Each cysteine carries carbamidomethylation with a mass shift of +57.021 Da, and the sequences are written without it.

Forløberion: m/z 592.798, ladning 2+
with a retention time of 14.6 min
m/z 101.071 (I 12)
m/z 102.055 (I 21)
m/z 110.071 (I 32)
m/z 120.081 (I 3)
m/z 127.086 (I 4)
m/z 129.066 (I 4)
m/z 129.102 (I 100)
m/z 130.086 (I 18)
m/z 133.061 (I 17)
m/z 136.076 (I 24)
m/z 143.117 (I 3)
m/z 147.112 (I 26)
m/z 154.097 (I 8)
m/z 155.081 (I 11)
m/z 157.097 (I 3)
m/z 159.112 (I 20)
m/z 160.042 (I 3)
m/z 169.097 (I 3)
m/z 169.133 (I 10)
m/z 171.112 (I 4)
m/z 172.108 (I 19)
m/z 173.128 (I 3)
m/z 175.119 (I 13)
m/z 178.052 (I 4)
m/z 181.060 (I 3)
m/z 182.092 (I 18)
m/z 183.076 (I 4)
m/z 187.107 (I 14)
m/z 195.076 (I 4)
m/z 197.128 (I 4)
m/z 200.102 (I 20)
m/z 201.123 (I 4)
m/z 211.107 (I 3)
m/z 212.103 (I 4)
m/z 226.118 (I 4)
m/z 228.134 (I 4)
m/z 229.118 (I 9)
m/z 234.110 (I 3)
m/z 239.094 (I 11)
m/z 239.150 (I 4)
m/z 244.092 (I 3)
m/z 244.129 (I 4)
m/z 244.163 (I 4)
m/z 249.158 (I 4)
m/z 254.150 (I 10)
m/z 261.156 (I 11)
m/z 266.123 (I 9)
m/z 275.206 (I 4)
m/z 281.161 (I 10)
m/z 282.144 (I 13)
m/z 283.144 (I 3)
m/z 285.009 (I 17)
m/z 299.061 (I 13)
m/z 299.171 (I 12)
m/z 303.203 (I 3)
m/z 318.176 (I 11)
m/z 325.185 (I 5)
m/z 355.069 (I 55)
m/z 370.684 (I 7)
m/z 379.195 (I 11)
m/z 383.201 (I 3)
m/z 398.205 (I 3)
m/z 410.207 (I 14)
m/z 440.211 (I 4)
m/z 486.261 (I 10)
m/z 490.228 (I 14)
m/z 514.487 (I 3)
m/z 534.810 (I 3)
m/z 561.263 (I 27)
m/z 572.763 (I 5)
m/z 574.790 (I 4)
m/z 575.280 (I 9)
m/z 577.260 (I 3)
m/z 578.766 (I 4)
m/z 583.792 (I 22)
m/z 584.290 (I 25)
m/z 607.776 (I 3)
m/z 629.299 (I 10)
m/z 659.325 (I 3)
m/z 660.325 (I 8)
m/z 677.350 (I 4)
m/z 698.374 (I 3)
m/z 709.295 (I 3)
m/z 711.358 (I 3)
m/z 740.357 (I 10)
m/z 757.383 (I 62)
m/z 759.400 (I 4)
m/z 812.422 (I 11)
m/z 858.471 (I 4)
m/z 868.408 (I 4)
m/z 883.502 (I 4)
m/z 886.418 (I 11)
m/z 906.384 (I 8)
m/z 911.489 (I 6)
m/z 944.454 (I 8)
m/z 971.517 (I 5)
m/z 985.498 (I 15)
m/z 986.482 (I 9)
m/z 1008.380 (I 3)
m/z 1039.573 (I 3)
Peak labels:
101.071 a1
102.055 immonium E
129.102 y1-H2O
130.086 y1-NH3
147.112 y1
172.108 a2
182.092 b2-H2O
183.076 b2-NH3
200.102 b2
228.134 int. VAG
244.092 int. AGD
244.129 y2-NH3
261.156 y2
281.161 b3-H2O
282.144 b3-NH3
299.171 b3
318.176 y3
325.185 int. PVAG
370.684 y8-NH3++
379.195 y8++
410.207 b4-H2O
440.211 int. PVAGD
490.228 y5
561.263 y6
583.792 prec-H2O++
584.290 prec-NH3++
660.325 y7
677.350 b7-H2O
740.357 y8-NH3
757.383 y8
868.408 y9-H2O
886.418 y9
985.498 y10
Candidates, best first:
#1 QAVEPVAGDGNK (confident, 99%)
Modified residues: none
Share of listed intensity explained: 52%
Neutral mass: 1183.581 Da
Residues the ladder does not order: Q1-A2, G8-D9

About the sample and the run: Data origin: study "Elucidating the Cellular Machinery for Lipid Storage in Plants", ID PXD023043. The origin of the sample is Nicotiana benthamiana. Sample conditions: material: leaf GFP affinity capture eluate; extract: GFP-Trap pull-down, in-gel trypsin digest. Digestion of the proteins employed trypsin. The instrument in this experiment was Q Exactive.